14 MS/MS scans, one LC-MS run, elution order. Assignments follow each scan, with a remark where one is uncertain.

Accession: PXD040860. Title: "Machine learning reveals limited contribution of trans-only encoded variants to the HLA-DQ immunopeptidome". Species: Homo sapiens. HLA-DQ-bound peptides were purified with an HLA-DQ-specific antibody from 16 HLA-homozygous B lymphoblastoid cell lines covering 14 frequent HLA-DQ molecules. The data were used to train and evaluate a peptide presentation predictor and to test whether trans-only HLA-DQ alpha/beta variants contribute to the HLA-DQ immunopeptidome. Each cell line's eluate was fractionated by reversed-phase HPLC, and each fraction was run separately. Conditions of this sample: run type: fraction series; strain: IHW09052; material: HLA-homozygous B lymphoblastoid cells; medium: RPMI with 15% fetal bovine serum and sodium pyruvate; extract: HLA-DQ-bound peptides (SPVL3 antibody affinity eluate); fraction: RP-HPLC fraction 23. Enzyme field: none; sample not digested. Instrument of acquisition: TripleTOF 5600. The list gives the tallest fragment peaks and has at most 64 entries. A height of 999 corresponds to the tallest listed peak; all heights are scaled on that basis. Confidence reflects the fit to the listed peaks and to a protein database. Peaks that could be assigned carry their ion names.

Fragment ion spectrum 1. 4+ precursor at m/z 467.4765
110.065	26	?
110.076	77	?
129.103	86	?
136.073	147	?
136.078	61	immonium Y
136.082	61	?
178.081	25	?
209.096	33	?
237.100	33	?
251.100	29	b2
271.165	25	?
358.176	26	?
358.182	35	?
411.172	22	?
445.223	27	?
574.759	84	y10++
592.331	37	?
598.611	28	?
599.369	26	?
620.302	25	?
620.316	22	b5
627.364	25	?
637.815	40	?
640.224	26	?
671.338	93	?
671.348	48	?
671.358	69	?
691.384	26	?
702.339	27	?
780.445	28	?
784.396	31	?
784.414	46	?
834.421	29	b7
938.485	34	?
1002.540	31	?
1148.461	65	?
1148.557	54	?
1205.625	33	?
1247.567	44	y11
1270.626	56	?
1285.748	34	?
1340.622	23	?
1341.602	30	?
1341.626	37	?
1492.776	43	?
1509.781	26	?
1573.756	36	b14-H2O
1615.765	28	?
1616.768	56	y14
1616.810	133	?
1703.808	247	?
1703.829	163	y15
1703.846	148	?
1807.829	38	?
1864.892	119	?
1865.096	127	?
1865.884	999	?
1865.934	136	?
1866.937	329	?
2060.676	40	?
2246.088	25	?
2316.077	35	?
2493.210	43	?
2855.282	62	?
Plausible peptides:
- YSNRVVDLMAHM(+15.99)ASKE (0.45)
- YSNRVVDLM(+15.99)AHMASKE (0.45)
Taxon: Homo sapiens

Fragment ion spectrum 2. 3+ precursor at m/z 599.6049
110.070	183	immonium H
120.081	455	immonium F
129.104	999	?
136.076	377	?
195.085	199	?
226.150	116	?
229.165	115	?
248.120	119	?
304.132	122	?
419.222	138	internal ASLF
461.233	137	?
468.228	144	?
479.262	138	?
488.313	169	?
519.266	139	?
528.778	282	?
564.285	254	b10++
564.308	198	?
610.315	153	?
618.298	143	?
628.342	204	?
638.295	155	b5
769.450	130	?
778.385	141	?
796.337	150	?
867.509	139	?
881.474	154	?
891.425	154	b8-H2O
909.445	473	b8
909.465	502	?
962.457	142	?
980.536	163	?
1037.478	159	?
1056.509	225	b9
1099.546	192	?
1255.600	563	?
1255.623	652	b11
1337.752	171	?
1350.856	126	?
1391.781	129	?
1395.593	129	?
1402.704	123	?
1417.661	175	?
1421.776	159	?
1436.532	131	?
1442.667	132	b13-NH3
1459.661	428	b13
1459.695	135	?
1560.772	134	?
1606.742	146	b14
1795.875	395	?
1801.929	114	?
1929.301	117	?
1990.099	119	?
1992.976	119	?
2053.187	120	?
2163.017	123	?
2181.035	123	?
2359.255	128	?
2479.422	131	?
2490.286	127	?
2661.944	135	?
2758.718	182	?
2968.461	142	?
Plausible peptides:
- HSREQASLFAQM(+15.99)GFDG (0.90)
Modifications: oxidation on M12 | Precursor mass error: -1.1 ppm | Taxon: Homo sapiens | Residues whose order the peaks leave open: H1-Q5, A6-L8, M12-G13, D15-G16

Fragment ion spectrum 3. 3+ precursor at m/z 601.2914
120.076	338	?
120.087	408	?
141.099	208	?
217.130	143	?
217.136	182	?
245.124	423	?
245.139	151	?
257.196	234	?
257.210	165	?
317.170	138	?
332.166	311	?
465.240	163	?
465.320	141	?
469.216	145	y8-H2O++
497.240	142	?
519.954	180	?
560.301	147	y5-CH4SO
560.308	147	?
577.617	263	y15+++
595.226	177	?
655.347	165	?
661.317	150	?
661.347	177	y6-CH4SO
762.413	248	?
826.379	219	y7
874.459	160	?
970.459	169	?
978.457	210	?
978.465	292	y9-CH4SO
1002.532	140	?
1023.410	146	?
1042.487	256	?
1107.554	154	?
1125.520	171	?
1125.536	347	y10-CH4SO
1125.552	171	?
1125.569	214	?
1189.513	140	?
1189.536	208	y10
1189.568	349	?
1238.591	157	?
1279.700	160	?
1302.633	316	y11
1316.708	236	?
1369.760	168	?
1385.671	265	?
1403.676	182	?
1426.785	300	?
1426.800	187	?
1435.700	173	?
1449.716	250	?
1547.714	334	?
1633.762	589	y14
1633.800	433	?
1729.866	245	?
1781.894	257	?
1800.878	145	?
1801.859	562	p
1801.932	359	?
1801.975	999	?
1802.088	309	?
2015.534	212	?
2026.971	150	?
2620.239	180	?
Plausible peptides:
- APSPFLFSETTAM(+15.99)KCR (0.90)
Modifications: oxidation on M13 | Precursor mass error: -0.8 ppm | Taxon: Homo sapiens | Residues whose order the peaks leave open: S3-F5, F7-E9, T10-R16

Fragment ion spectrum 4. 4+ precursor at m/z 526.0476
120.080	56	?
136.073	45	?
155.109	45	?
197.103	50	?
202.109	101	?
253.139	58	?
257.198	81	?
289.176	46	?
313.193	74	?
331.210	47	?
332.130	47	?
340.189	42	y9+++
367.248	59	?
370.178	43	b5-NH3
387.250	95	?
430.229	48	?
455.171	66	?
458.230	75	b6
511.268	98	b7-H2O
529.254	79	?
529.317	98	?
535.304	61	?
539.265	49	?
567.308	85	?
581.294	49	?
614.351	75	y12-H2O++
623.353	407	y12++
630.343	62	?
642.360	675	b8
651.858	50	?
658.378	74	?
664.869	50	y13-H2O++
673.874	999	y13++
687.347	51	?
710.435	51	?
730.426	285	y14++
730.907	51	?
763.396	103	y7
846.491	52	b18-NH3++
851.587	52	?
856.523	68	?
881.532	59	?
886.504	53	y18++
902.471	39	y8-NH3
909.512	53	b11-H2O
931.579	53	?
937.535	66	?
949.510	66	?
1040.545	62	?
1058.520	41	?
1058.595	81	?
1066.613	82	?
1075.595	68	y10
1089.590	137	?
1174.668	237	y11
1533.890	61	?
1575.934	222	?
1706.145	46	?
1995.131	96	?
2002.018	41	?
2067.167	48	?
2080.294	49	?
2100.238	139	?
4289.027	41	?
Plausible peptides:
- GSGKGAALITAVGVRLRTEASS (0.90)
Modifications: none | Precursor mass error: -1.8 ppm | Taxon: Homo sapiens | Residues whose order the peaks leave open: G1-K4, G5-A6, A7-L8, V14-R15, L16-S22

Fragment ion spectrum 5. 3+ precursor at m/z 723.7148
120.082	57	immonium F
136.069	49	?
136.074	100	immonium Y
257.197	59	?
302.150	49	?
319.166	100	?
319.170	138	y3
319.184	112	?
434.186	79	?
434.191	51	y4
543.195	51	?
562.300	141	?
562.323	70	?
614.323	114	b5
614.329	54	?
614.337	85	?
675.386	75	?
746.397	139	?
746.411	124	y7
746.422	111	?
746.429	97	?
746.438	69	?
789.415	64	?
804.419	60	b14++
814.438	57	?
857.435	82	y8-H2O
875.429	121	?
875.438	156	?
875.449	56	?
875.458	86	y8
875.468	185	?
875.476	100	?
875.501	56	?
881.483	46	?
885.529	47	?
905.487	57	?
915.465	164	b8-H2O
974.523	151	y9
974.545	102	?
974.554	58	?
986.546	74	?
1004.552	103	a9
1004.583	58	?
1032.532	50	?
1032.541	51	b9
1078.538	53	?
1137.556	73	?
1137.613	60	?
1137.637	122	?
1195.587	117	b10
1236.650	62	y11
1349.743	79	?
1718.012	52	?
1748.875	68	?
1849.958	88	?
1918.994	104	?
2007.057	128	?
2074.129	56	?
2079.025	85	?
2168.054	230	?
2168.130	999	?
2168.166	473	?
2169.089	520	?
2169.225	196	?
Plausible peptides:
- DRVKDFATVYVEAIKDSGR (0.99)
Modifications: none | Precursor mass error: -0.0 ppm | Taxon: Bos taurus | Residues whose order the peaks leave open: D1-D5, F6-T8, A13-I14, S17-R19

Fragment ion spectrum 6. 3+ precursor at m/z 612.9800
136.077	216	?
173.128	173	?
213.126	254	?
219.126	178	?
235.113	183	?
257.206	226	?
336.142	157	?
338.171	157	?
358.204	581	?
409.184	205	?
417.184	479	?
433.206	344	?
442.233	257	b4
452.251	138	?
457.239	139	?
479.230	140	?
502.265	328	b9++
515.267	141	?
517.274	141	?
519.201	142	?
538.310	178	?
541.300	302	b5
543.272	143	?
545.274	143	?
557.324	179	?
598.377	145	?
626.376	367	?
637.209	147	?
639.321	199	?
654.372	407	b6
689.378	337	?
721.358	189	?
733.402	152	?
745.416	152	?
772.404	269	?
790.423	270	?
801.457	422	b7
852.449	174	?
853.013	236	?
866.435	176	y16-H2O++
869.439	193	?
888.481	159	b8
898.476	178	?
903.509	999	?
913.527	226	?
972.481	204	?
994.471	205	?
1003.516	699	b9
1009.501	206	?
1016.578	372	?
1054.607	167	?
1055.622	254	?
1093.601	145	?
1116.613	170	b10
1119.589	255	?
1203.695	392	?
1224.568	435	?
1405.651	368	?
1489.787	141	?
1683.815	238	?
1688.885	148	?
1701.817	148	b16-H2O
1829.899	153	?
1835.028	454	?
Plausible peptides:
- SPKEVIFSDITENSATV (0.90)
Modifications: none | Precursor mass error: +1.6 ppm | Taxon: Homo sapiens | Residues whose order the peaks leave open: S1-E4, T11-V17

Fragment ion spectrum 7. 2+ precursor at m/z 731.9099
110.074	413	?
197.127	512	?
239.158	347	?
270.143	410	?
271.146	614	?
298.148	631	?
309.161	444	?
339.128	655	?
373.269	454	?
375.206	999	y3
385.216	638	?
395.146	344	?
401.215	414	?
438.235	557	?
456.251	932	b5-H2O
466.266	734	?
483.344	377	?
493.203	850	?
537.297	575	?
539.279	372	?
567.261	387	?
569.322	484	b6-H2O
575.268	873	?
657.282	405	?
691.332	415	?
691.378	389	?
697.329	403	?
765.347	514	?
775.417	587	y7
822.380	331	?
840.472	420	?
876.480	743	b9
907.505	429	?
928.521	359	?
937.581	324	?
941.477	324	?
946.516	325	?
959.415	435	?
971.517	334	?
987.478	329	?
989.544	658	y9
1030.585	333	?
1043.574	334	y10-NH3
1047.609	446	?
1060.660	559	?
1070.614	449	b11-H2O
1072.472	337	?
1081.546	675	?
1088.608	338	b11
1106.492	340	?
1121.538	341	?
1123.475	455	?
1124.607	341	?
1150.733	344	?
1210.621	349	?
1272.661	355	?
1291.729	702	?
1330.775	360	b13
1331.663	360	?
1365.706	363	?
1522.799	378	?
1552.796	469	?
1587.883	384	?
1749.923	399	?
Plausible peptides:
- STLTALTTSVLKNN (0.90)
Modifications: none | Precursor mass error: +0.9 ppm | Taxon: Homo sapiens | Residues whose order the peaks leave open: S1-A5, L6-T7, T8-S9, V10-L11, K12-N13

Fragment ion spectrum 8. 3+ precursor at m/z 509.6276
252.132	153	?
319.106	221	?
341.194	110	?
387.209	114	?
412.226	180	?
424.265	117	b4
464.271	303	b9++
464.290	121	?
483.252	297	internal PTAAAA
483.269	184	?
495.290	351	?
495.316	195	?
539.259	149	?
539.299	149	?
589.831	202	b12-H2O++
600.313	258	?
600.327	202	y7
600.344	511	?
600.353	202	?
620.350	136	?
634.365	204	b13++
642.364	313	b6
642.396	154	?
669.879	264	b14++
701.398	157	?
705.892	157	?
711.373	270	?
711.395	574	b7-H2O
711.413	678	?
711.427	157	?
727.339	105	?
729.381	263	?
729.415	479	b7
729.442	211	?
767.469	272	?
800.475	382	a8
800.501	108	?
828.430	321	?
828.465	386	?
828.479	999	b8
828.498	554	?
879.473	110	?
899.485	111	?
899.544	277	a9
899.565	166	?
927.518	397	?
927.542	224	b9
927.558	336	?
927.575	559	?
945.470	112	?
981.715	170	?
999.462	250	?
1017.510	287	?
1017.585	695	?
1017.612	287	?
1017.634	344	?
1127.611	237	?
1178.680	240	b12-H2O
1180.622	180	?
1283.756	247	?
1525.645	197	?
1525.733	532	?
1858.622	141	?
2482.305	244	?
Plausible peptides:
- ARPVAFSVVPTAAAAV (0.90)
Modifications: none | Precursor mass error: -0.5 ppm | Taxon: Homo sapiens | Residues whose order the peaks leave open: A1-V4, A5-F6, P10-A13, A15-V16

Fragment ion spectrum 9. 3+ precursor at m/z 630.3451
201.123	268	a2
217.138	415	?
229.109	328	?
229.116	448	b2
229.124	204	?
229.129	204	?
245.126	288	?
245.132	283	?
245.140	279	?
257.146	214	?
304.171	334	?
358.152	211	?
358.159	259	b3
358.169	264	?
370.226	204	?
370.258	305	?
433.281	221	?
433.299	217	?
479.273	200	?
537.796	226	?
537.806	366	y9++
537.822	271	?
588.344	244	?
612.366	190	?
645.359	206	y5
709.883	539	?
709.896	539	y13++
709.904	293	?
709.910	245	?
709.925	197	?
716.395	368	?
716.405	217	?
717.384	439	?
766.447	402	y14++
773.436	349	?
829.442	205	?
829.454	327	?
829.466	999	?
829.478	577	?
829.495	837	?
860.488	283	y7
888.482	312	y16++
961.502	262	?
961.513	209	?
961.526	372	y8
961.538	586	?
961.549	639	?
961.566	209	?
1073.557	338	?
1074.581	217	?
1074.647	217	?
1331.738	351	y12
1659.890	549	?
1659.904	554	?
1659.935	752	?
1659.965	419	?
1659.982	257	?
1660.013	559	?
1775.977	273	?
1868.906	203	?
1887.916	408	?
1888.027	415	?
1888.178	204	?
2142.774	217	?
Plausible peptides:
- IDEISGSIITSKILDRE (0.99)
Modifications: none | Precursor mass error: -1.0 ppm | Taxon: Homo sapiens | Residues whose order the peaks leave open: G6-I8, S11-K12, I13-E17

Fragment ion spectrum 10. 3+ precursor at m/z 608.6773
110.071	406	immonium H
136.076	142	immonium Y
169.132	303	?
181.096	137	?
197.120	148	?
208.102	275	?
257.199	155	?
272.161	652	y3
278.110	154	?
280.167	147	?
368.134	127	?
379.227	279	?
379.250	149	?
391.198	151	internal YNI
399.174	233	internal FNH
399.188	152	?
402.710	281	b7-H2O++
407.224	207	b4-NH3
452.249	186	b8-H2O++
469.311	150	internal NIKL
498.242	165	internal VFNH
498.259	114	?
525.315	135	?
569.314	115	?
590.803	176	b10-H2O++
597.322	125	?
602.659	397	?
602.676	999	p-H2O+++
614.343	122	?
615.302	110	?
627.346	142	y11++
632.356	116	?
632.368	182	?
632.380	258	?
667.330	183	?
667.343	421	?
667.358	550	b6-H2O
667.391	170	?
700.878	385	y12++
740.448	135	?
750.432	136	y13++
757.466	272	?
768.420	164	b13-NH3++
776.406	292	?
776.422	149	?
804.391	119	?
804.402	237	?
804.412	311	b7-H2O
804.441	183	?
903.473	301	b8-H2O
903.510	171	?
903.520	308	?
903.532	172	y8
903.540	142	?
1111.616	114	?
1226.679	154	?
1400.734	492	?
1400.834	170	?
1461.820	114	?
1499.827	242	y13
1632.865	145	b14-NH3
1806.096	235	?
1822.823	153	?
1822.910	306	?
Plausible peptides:
- QPVVFNHVYNIKLPVG (0.90)
Modifications: none | Precursor mass error: +0.4 ppm | Taxon: Homo sapiens | Residues whose order the peaks leave open: Q1-V3, N6-V8, Y9-L13, P14-G16

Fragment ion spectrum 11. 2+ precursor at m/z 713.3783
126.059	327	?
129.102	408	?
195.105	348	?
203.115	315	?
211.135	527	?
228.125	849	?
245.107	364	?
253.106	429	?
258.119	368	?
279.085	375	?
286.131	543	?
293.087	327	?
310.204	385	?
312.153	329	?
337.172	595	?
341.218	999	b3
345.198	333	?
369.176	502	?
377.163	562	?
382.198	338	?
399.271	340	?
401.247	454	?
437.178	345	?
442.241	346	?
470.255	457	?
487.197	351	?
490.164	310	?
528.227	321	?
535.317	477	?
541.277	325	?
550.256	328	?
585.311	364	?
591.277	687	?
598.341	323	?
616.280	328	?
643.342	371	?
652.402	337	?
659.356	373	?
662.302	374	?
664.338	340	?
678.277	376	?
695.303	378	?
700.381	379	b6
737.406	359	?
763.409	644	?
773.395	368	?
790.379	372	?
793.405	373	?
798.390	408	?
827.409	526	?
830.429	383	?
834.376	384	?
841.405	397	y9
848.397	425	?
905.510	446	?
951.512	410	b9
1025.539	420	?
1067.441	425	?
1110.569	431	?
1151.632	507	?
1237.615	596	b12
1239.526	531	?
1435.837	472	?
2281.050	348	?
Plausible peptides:
- INIIMDGPPAQSLG (0.70)

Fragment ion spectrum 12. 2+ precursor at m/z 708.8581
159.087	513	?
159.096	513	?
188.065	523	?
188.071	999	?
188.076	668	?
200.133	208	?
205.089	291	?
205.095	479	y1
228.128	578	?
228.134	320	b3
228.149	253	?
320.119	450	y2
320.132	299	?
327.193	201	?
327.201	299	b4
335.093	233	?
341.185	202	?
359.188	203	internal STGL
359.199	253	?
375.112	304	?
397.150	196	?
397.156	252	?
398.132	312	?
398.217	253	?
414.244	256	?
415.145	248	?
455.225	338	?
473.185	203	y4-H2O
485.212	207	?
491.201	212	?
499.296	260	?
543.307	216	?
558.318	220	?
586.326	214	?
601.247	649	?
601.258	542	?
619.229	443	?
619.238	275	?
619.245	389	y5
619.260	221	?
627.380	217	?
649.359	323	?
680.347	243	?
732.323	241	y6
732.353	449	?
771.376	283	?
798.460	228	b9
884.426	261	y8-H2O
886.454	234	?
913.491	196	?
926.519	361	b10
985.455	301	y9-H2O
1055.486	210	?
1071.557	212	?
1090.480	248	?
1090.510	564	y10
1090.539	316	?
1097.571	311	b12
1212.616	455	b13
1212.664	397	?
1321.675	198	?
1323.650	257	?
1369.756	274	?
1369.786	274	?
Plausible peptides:
- AGVVSTGLIQNGDW (0.99)
Modifications: none | Precursor mass error: -2.0 ppm | Residues whose order the peaks leave open: A1-V3, S5-L8, N11-G12

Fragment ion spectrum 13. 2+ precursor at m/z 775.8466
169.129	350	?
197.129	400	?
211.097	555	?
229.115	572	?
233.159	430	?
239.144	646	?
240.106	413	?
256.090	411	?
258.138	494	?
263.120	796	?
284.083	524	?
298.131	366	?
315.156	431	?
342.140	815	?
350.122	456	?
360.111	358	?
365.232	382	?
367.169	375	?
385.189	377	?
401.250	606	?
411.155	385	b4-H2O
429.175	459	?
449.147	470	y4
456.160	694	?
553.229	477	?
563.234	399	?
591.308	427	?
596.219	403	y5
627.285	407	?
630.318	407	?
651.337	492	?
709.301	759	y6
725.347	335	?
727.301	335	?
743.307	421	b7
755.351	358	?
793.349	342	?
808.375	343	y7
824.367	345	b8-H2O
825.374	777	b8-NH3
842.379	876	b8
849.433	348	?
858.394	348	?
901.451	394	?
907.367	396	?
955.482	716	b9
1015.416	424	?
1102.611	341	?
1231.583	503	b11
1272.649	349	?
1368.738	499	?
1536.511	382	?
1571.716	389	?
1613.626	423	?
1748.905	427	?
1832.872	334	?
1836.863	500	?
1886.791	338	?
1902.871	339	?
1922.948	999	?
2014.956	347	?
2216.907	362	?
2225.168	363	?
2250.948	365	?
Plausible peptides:
- SPDENSLVLFEGDE (0.90)
Modifications: none | Precursor mass error: +0.2 ppm | Taxon: Homo sapiens | Residues whose order the peaks leave open: S1-L7, G12-E14

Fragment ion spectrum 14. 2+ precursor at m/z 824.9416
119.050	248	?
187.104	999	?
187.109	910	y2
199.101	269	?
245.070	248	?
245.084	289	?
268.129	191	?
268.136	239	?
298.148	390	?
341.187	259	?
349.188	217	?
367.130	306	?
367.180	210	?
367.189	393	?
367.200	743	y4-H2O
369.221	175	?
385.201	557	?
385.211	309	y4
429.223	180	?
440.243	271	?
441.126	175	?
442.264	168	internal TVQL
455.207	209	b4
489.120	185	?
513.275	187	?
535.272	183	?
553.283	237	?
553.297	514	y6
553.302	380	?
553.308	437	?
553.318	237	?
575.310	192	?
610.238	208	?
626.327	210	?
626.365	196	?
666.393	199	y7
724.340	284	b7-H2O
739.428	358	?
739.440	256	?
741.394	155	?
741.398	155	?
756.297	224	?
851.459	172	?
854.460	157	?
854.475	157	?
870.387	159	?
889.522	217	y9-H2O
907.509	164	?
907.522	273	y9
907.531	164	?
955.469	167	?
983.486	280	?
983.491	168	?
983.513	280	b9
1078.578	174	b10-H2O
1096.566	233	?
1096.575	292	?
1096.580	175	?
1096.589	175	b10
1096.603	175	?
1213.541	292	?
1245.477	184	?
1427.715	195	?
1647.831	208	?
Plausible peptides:
- DELPSTVQLLPAPTPA (0.90)
Modifications: none | Precursor mass error: -2.0 ppm | Taxon: Homo sapiens | Residues whose order the peaks leave open: D1-P4, S5-V7, Q8-L9, P11-A12, P13-T14, P15-A16